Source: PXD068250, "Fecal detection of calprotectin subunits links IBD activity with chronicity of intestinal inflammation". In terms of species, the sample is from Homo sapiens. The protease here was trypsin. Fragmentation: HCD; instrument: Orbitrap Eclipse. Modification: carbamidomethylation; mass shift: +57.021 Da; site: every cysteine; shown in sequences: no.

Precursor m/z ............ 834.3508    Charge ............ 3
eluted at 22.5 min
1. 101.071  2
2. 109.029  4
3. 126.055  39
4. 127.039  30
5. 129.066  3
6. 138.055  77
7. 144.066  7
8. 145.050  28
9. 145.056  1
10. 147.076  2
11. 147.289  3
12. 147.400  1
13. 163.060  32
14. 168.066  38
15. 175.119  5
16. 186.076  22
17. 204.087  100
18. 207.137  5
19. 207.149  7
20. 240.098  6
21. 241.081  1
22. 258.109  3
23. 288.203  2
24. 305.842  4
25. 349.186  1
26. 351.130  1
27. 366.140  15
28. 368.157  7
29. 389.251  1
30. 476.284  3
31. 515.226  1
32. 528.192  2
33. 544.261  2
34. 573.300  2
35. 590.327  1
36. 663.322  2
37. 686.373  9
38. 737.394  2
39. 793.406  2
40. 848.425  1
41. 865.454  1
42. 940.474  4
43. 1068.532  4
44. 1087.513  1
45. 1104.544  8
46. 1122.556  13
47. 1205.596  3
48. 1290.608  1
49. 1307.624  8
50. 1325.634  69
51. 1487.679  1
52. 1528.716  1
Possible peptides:
- EQQFN(HexNAc2Hex6)STIR (0.90)
Modified residues: an N-glycan of composition HexNAc2Hex6 on N5; Theoretical neutral mass: 2500.0222 Da; Intensity explained: 65%; Stretches of unproven order: E1-Q2
Assigned peaks:
y1	175.119
y2	288.203
y3	389.251
y4	476.284
y5	590.327
y6	737.394
y7	865.454
b2	258.109
y5-NH3	573.300
y7-NH3	848.425
b2-H2O	240.098
b2-NH3	241.081
b3-H2O	368.157
b4-H2O	515.226
HexNAc fragment oxonium	138.055
HexNAc fragment oxonium	144.066
HexNAc-2H2O oxonium	168.066
HexNAc-H2O oxonium	186.076
HexNAc oxonium	204.087
HexHexNAc oxonium	366.140
Hex2HexNAc oxonium	528.192
Y1(2+)	663.322
Y0	1122.556
Y1	1325.634
Y2	1528.716
immonium Q	101.071